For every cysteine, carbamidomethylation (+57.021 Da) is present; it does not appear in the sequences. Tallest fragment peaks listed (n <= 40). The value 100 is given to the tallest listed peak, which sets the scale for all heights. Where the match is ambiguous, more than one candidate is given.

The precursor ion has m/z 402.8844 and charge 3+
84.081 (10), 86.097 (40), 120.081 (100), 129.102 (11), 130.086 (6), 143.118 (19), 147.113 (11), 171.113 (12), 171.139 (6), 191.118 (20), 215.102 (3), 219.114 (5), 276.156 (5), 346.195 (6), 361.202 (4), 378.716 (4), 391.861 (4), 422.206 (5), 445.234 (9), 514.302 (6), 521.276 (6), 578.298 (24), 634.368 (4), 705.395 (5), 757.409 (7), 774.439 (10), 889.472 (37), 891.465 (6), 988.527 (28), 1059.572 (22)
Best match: FAVDQEKLEK (prob. 0.99)
Modifications: none
Chemical formula: C54H87N13O18
Monoisotopic mass: 1205.6292 Da
Precursor error: +1.8 ppm
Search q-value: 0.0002
Observed mass: 1205.631 Da
Residues the ladder does not order: Q5-L8
Peak labels:
84.081,imm(K-NH3)
86.097,imm(L/I)
120.081,imm(F)
129.102,y1-H2O
130.086,y1-NH3
143.118,internal-AV-CO
147.113,y1
171.113,internal-AV
191.118,a2
215.102,internal-VD
219.114,b2
276.156,y2
378.716,y6-H2O++
445.234,y7++
757.409,y6-NH3
774.439,y6
889.472,y7
988.527,y8
1059.572,y9

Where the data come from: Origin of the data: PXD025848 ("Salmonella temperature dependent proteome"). The specimen is from Salmonella enterica subsp. enterica serovar Typhimurium str. 14028S. Proteins were proteolysed with trypsin. Recorded on Q Exactive.